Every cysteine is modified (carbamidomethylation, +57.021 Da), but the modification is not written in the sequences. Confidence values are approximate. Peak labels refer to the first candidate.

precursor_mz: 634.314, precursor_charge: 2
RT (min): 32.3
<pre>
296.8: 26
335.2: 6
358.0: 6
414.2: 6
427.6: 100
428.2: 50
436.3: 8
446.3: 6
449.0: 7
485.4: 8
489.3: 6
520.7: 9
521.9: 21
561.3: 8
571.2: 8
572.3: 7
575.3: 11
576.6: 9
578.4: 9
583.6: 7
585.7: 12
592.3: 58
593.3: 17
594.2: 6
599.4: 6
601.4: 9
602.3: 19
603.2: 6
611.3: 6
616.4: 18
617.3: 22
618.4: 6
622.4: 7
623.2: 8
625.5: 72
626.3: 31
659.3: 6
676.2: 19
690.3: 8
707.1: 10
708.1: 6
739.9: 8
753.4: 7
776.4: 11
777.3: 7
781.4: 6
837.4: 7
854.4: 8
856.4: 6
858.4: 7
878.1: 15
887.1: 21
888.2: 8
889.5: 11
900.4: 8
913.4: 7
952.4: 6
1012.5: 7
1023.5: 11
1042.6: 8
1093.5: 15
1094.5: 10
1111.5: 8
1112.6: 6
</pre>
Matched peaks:
414.2,b4
427.6,y6^2+
485.4,y7^2+
520.7,y8^2+
561.3,b5
575.3,y4-17
592.3,y4
593.3,y4 isotope
625.5,p-18^2+
659.3,b6-17
676.2,b6
690.3,y5-17
707.1,y5
708.1,y5 isotope
837.4,y6-17
854.4,y6
952.4,y7-17
1023.5,y8-17
1093.5,b9
1094.5,b9 isotope
Best match: LNADFDNFRR [99%]
Intensity explained: 45%
Cleavages seen: 6 of 9
Protein: GrpE protein homolog (CGE1, Q945T1)
Taxon: Chlamydomonas reinhardtii
Observed mass: 1266.613 Da

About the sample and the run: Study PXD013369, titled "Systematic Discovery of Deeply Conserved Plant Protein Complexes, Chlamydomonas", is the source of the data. The origin of the sample is Chlamydomonas reinhardtii. Sample details: run type: fraction series; material: whole cells; fraction: 50. The enzyme used for digestion was trypsin. Which fragmentation method? CID. Expect fragment mass errors of up to 0.5 m/z.